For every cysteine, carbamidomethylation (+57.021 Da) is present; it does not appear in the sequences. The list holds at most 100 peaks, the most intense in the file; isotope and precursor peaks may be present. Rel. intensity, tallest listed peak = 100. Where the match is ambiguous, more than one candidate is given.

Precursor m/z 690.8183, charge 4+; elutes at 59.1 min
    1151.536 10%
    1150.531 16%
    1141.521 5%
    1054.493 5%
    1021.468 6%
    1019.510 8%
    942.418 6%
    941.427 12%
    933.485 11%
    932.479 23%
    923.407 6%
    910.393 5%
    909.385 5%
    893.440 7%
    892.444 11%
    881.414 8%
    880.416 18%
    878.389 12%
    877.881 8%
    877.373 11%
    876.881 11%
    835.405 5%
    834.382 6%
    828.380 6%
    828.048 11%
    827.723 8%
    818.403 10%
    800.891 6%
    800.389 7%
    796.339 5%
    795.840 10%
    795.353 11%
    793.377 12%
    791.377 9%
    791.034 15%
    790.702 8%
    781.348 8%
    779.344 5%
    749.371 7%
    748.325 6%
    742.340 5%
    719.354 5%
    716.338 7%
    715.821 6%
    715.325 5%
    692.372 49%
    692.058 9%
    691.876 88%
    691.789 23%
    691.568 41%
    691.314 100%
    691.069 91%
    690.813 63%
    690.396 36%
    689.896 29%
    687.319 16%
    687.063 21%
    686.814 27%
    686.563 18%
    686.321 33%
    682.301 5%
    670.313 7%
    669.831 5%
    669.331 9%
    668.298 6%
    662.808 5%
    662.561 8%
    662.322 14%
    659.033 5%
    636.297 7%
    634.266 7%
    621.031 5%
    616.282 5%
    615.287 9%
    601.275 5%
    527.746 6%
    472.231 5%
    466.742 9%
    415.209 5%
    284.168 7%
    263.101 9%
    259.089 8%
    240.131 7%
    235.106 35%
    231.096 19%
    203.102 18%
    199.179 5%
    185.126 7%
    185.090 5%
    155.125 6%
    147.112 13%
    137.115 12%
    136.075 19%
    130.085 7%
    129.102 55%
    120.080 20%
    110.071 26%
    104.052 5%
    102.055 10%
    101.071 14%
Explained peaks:
mz,ion
147.112,y1
284.168,y2
415.209,y3
615.287,y5
686.321,y6
472.231,y8++
601.275,y10++
715.325,y12++
795.353,y13++
876.881,y14++
790.702,y19+++
263.101,b2
781.348,b6
880.416,b7
909.385,b14++
129.102,y1-H2O
130.085,y1-NH3
1054.493,y9-H2O
527.746,y9-H2O++
235.106,a2
686.563,precursor-NH3++++
690.813,precursor++++
101.071,imm Q
102.055,imm E
104.052,imm M
110.071,imm H
120.080,imm F
136.075,imm Y
686.814,precursor-NH3++++ 13C
687.063,precursor-NH3++++ 13C2
687.319,precursor-NH3++++ 13C3
691.069,precursor++++ 13C
691.314,precursor++++ 13C2
691.568,precursor++++ 13C3
715.821,y12++ 13C
791.034,y19+++ 13C
881.414,b7 13C
Possible peptides:
* DFQKDFVKYCVEEEEKAAEMHK | confident
Calculated mass: 2759.2571 Da
Precursor mass error: -4.7 ppm
Explained intensity: 52%
Bond coverage: 14 of 21
Source protein: General transcription factor II-I (GTF2I, P78347)
Position in protein: 71-92
Precursor neutral mass: 2759.244 Da
Stretches of unproven order: D1-F2, K4-F6, V11-E12, E15-K16, A18-E19
Looks chimeric with: TRPEGEPSSLSPEELAFAR/3 at m/z 691.68, with b6 670.313, y8 932.479, b9 941.427, y9 1019.510

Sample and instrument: This sample is of Homo sapiens origin. Sample details: extract: whole proteome; method: triplex SILAC (light/medium/heavy), basic reversed-phase fractionation, Q Exactive; silac mix: light lenalidomide 1 uM, medium lenalidomide 10 uM, heavy DMSO; fraction: 20. The protease used was trypsin. The fragments were produced by HCD.